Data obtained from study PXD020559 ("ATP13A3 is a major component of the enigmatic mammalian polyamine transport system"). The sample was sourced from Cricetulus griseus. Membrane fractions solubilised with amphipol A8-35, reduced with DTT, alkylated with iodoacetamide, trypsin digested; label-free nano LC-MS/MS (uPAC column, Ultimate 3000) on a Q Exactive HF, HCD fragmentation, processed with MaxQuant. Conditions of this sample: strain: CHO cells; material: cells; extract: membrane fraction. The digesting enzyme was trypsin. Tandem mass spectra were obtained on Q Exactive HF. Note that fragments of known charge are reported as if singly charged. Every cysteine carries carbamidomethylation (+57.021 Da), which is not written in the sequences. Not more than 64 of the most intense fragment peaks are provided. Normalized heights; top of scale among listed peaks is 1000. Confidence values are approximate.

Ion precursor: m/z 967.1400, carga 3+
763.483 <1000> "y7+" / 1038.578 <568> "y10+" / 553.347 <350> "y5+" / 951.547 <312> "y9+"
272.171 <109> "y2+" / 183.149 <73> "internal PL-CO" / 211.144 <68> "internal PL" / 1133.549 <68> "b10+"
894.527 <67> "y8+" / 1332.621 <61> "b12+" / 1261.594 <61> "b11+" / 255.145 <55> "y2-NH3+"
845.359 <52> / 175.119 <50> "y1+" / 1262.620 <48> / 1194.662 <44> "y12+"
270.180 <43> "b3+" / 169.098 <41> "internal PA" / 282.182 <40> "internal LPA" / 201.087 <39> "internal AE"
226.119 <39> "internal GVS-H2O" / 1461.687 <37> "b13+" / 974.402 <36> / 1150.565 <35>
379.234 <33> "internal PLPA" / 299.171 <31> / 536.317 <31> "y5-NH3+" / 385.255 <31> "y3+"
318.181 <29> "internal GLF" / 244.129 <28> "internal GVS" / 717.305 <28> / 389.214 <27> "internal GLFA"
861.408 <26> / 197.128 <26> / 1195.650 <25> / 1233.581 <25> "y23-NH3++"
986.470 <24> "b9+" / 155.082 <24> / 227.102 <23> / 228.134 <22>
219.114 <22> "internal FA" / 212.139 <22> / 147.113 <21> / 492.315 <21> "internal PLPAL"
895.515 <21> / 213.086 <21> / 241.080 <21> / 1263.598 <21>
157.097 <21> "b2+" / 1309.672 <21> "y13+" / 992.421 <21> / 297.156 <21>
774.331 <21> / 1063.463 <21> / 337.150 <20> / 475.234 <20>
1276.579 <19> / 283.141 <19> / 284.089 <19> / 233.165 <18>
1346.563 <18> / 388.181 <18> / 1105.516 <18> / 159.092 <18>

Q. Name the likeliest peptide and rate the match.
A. {"VGLFAEMTHFQAEEDGVSGMPLPALPR": "99%"}

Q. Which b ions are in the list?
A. b2, b3, b9, b10, b11, b12 and b13.